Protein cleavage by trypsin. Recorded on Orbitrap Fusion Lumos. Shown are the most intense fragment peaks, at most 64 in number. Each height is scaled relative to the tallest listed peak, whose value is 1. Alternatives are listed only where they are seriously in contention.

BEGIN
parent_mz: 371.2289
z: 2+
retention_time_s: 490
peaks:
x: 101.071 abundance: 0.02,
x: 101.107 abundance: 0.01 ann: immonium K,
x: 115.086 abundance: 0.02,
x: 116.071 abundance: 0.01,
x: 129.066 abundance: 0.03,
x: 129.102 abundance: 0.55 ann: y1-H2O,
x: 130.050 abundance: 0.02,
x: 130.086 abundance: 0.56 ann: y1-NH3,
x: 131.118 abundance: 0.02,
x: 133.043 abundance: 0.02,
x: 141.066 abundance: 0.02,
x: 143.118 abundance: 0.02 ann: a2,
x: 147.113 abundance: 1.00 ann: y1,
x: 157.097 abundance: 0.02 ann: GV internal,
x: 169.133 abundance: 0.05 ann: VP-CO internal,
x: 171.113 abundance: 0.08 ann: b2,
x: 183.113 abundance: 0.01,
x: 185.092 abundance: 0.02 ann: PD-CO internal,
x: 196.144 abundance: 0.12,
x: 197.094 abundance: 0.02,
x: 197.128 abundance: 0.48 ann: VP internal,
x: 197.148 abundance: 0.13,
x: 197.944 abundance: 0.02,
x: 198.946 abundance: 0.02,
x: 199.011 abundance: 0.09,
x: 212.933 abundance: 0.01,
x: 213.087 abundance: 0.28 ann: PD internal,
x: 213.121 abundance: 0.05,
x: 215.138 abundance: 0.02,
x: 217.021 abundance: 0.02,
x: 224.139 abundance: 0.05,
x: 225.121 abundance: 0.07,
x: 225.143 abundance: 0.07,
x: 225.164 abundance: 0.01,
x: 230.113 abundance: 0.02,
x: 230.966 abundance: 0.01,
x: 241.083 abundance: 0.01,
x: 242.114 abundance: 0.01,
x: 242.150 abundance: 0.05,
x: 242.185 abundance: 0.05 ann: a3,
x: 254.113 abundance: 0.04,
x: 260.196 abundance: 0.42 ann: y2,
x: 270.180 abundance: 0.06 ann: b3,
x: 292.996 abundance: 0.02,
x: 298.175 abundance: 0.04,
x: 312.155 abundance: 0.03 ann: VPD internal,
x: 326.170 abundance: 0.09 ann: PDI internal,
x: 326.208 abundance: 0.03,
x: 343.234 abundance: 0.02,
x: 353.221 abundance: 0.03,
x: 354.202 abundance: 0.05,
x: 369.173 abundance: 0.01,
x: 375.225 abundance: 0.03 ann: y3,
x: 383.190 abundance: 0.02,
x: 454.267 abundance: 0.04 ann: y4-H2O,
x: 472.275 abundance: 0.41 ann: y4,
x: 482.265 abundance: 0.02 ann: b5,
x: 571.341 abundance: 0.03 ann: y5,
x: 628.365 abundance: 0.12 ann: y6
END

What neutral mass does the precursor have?
Take the m/z, subtract 1.00728, multiply what remains by 2, and you get 740.443 Da.

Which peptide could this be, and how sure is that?
1. IGVPDIK	0.99

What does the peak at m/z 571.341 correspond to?
That's y5 at m/z 571.341, in other words the last 5 residues (VPDIK), charge 1+.

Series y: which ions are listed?
y1, y2, y3, y4, y5 and y6.

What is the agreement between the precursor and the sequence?
The m/z should be 371.2289 in theory, so the error is 0.0 ppm.